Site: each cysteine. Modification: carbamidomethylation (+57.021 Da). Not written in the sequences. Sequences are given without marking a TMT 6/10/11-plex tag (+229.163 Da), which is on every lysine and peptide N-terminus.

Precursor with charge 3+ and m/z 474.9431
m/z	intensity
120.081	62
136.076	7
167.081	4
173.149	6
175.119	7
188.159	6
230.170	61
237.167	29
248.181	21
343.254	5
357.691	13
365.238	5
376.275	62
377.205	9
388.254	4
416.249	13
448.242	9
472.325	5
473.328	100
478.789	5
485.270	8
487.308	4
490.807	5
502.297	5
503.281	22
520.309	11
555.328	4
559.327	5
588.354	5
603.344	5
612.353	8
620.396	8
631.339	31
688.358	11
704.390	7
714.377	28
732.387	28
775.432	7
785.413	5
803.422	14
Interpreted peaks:
y1: 376.275
y2: 473.328
y2++: 237.167
y3: 620.396
b1: 416.249
b2: 503.281
b3: 631.339
b4: 732.387
b5: 803.422
b2-H2O: 485.270
b4-H2O: 714.377
b5-H2O: 785.413
a1: 388.254
a3: 603.344
a4: 704.390
a5: 775.432
imm(F): 120.081
whole tag: 230.170
Suggested sequence: WSQTAFPK
Chance of being right: 0.99
Modified residues: only the fixed ones; Formula: C62[13C]8H105N13[15N]2O16; Calculated mass: 1421.8073 Da; Mass error: +0.1 ppm; Matched intensity: 76%; Bond coverage: 7 of 7

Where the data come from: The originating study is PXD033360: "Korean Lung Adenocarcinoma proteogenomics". Species of origin: Homo sapiens. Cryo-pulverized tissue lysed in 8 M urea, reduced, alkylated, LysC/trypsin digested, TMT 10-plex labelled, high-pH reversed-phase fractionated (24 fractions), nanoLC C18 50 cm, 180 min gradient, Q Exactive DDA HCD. The sample: material: lung tissue; clinical group: never-smoker lung adenocarcinoma without EGFR or ALK alteration; extract: tryptic peptides, high-pH reversed-phase fraction, global proteome; fraction: 21. Digestion protease: trypsin. MS instrument: Q Exactive | fragmentation: HCD.